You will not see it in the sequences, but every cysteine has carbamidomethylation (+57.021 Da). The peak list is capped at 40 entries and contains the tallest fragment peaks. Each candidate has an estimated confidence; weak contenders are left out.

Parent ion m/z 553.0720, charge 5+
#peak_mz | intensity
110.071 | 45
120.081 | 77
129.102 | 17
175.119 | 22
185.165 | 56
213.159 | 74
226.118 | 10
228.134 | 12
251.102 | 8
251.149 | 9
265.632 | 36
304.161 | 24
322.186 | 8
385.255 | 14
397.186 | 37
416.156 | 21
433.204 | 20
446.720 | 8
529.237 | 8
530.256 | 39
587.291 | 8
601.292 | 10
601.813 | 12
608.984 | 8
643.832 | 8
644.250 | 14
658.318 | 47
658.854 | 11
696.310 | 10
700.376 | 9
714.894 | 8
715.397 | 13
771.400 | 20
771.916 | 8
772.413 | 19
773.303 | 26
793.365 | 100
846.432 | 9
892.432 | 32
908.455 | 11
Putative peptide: DYHLDEFEANKILHQHLGAPEER, 0.99
Modifications: none
Calculated mass: 2760.3256 Da
Precursor mass error: -0.7 ppm
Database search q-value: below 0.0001
Observed mass: 2760.324 Da
Residues whose order the peaks leave open: D1-H3, D5-E6, F7-K11, H14-Q15
Fragment ions: 175.119 (y1), 304.161 (y2), 433.204 (y3), 530.256 (y4), 265.632 (y4++), 601.292 (y5), 658.318 (y6), 771.400 (y7), 908.455 (y8), 587.291 (y10++), 643.832 (y11++), 700.376 (y12++), 416.156 (b3), 529.237 (b4), 773.303 (b6), 251.102 (a2), 226.118 (internal GAP), 251.149 (internal HL), 110.071 (immonium H), 120.081 (immonium F)

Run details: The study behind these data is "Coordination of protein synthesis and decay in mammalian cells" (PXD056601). organism=Mus musculus. Proteolysis: trypsin. Instrument: Orbitrap Exploris 480; fragmentation: HCD.